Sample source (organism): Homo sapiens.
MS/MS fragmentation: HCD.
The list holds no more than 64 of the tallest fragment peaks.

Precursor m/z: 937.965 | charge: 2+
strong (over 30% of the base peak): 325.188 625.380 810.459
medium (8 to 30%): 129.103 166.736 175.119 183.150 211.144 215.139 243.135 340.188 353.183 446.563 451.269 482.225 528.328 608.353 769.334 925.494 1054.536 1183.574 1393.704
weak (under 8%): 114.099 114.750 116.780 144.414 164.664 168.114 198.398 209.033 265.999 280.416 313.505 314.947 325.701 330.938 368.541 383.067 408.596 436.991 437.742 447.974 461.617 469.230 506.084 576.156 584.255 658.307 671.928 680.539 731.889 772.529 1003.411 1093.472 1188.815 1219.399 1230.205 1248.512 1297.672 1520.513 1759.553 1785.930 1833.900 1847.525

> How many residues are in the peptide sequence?
18 residues.

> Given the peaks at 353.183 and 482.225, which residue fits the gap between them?
For a gap of 129.042, the match is glutamate (E), with residue mass 129.043.

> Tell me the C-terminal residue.
R = arginine.

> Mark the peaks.
175.119 y1 | 528.328 y5 | 625.380 y6 | 810.459 y8 | 925.494 y9 | 1054.536 y10 | 1183.574 y11 | 1393.704 y13 | 353.183 b4 | 482.225 b5 | 608.353 y6-NH3 | 325.188 a4 | 340.188 int(LEP) | 451.269 int(PPGAK) | 469.230 int(EPLE) | 584.255 int(PLEED)

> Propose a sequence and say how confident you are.
(pyro)-QGALEPLEEDGQPPGAKR
Probability: 0.99

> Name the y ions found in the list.
y1, y5, y6, y8, y9, y10, y11 and y13.

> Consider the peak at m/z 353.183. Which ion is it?
Assignment for m/z 353.183: b4, i.e. the first 4 residues (QGAL), charge 1+.

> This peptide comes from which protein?
Unconventional myosin-IXb (MYO9B, Q13459), residues 2121 to 2138.

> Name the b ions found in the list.
b4 and b5.